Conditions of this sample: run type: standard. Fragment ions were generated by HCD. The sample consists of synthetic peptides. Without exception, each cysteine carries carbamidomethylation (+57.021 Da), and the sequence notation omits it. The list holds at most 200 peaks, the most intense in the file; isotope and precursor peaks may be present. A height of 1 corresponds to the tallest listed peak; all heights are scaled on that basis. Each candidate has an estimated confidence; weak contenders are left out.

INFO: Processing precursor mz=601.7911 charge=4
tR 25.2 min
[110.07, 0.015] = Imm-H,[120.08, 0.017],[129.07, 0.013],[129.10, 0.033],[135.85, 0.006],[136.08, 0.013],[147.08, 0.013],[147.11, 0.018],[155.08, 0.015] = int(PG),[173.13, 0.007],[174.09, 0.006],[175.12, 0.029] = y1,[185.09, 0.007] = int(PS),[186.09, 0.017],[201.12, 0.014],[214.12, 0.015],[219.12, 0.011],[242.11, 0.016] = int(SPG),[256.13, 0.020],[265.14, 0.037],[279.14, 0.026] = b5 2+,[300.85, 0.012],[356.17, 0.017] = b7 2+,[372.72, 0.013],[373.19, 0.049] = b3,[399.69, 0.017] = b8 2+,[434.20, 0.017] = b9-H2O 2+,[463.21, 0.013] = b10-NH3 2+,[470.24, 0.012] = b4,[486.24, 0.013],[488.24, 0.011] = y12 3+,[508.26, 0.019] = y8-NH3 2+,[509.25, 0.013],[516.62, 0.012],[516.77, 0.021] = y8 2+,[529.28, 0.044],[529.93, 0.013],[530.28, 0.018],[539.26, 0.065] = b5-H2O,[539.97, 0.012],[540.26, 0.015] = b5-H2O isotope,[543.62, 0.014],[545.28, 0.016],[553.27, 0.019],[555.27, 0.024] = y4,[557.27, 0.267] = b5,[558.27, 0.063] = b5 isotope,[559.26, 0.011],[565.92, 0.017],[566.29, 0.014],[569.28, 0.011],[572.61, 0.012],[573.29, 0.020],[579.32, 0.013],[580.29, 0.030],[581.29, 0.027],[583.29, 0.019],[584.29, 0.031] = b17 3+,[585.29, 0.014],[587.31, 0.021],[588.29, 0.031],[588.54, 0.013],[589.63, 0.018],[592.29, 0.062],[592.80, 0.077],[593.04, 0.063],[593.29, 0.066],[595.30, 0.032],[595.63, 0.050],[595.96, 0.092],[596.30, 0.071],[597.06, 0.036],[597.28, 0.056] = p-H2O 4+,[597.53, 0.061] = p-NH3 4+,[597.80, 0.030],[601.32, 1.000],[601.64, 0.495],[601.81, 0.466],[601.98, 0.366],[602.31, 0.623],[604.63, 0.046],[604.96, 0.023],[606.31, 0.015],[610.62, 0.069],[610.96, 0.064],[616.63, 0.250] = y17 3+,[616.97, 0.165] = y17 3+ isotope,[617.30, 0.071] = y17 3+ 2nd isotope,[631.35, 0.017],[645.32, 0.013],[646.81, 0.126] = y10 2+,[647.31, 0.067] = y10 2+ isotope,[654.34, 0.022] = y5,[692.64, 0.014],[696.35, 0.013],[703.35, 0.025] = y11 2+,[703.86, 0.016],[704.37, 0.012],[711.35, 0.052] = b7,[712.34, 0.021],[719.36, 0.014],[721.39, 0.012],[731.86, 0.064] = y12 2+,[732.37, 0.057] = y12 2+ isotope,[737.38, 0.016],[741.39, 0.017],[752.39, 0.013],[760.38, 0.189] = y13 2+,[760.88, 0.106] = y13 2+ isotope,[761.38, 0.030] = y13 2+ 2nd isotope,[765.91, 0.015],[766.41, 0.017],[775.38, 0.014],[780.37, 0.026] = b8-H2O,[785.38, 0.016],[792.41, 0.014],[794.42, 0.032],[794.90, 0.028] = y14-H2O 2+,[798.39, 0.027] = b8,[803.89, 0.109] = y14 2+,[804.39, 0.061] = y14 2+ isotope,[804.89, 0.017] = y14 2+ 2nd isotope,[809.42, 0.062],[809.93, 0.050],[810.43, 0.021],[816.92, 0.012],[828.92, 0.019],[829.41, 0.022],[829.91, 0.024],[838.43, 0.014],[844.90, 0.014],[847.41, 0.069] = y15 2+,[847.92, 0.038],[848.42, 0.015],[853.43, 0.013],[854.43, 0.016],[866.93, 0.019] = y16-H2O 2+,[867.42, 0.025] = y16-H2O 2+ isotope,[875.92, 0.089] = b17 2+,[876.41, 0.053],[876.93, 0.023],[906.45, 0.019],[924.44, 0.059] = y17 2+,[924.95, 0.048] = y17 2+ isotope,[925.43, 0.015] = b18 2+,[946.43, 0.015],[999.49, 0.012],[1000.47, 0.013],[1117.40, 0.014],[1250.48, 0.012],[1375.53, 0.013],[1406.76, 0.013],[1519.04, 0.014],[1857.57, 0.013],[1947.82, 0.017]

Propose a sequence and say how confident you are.
RSEPSPGSSGGIMEQHLVQHDR 0.99

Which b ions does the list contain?
b3, b4, b5, b7, b8, b17 and b18.

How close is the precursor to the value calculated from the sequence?
The error is +0.1 ppm relative to the theoretical m/z of 601.7910.